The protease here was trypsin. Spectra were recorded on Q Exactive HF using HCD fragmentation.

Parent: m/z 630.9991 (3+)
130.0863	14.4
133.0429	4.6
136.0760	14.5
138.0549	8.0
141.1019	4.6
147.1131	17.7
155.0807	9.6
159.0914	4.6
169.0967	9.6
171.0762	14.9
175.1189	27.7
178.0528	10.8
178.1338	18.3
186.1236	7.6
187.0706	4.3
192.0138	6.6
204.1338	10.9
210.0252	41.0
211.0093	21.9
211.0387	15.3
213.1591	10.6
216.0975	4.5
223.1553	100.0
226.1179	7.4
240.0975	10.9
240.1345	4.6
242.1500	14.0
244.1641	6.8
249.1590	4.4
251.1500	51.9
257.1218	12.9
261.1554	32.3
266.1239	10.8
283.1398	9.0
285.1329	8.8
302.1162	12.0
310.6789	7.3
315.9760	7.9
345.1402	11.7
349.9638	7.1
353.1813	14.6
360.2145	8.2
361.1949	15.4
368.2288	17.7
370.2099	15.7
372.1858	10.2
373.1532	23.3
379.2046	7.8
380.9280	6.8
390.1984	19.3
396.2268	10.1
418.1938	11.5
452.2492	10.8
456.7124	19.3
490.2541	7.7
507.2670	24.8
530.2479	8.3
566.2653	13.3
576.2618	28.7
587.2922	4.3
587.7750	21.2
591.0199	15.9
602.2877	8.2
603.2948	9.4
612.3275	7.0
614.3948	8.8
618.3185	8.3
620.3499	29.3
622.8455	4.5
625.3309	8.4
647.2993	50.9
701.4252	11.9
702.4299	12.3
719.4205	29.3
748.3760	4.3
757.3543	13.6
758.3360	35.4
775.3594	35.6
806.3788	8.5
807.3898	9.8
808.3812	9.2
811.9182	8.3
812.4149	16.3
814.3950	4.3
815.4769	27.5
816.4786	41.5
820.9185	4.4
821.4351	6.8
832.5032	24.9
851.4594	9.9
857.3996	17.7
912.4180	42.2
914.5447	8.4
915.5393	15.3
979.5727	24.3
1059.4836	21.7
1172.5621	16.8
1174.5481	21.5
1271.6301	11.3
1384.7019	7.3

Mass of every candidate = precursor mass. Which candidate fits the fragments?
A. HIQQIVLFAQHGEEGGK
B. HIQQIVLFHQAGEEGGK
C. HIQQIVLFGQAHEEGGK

Candidate B: HIQQIVLFHQAGEEGGK.

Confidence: secure
Labelled peaks:
130.0863 y1-NH3
147.1131 y1
186.1236 y2-H2O
187.0706 int(GE)
204.1338 y2
213.1591 int(IV)
223.1553 a2
242.1500 int(IQ)
251.1500 b2
257.1218 int(QQ)
261.1554 y3
266.1239 int(HQ)
285.1329 int(FH)
310.6789 b5++
360.2145 b6++
361.1949 b3-H2O
370.2099 int(IQQ)
372.1858 y4-H2O
379.2046 b3
390.1984 y4
456.7124 y9++
507.2670 b4
530.2479 y10++
576.2618 y6
620.3499 b5
622.8455 b10++
647.2993 y7
719.4205 b6
748.3760 y14-NH3++
757.3543 y8-H2O
758.3360 y8-NH3
775.3594 y8
811.9182 y15-H2O++
812.4149 y15-NH3++
815.4769 b7-NH3
820.9185 y15++
832.5032 b7
912.4180 y9
979.5727 b8
1059.4836 y10
1172.5621 y11
1271.6301 y12